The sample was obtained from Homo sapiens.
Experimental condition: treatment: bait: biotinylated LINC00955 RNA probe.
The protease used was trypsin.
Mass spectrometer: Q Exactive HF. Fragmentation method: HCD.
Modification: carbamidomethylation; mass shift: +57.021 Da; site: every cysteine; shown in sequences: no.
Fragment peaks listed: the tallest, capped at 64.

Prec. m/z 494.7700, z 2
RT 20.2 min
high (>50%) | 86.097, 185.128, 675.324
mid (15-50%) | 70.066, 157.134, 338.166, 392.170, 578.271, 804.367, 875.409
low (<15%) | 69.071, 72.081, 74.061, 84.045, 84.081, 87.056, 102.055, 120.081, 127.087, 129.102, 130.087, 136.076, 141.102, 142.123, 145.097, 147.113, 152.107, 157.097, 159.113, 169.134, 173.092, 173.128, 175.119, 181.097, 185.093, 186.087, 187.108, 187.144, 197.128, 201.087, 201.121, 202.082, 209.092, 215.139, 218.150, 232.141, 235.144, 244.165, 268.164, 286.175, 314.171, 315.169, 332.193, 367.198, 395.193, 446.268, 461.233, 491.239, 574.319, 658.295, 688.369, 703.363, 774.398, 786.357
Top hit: LTAEIENAK
Posterior probability: 0.99
Lower-ranked matches: none
Mods: none; Formula: C42H73N11O16; Theoretical neutral mass: 987.5237 Da; Intensity explained: 33%; Observed mass: 987.525 Da
Ion assignments: 86.097 [Imm-L/I], 129.102 [y1-H2O+], 187.144 [a2+], 774.398 [y7+], 102.055 [Imm-E], 84.081 [Imm-K-NH3], 574.319 [y5+], 215.139 [b2+], 147.113 [y1+], 197.128 [b2-H2O+], 703.363 [y6+], 84.045 [Imm-E-H2O], 461.233 [y4+], 332.193 [y3+], 74.061 [Imm-T], 130.087 [y1-NH3+], 286.175 [b3+], 201.121 [y2-NH3+], 268.164 [b3-H2O+], 315.169 [y3-NH3+], 218.150 [y2+], 87.056 [Imm-N]
Likely co-fragmented peptide: IAEPSVCGR, 2+, precursor 494.75. Ions: 175.119 [y1+], 185.128 [b2+], 232.141 [y2+], 314.171 [b3+], 392.170 [y3+], 491.239 [y4+], 578.271 [y5+], 675.324 [y6+], 804.367 [y7+], 875.409 [y8+]